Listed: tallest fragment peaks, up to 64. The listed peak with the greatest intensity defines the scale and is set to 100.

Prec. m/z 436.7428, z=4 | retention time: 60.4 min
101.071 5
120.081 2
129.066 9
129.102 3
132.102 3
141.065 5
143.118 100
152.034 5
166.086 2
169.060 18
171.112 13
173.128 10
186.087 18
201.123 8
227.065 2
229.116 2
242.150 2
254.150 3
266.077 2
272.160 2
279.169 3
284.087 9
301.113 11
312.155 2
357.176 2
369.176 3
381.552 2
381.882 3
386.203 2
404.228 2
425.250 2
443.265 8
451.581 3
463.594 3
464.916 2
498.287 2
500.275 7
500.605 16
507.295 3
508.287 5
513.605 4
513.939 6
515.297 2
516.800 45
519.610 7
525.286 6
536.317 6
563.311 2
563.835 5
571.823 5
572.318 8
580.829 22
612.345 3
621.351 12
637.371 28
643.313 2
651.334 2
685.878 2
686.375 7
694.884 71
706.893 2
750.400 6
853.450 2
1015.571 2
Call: GIGQDIQPKRDLTRF, probability 99%
Mods: none
Molecular formula: C76H126N24O23
Organism: Homo sapiens
Stretches of unproven order: G1-I2, G3-Q4, P8-K9, R10-D11, L12-R14
Assigned peaks: {"101.071": "imm Q", "120.081": "imm F", "143.118": "a2", "166.086": "y1", "171.112": "b2", "186.087": "int(GQ)", "201.123": "int(DI-28)", "229.116": "int(DI)", "242.150": "int(IQ)", "301.113": "int(GQD)", "357.176": "int(QDI)", "404.228": "y6(2+)", "425.250": "y10(3+)", "463.594": "y11(3+)", "508.287": "y8-17(2+)", "516.800": "y8(2+)", "525.286": "y13(3+)", "536.317": "y4", "571.823": "y9-18(2+)", "572.318": "y9-17(2+)", "580.829": "y9(2+)", "637.371": "y10(2+)", "685.878": "y11-18(2+)", "686.375": "y11-17(2+)", "694.884": "y11(2+)", "750.400": "y12-17(2+)", "1015.571": "y8-17"}

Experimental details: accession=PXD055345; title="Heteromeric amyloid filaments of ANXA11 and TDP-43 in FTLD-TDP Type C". The sample was sourced from Homo sapiens. The sample: material: prefrontal cortex, sarkosyl-insoluble filament extract; clinical group: FTLD-TDP type C; extract: sarkosyl-insoluble, chymotrypsin digest; fraction: 1. Enzymatic digestion was performed using chymotrypsin. How were the spectra acquired? On Q Exactive Plus, using HCD.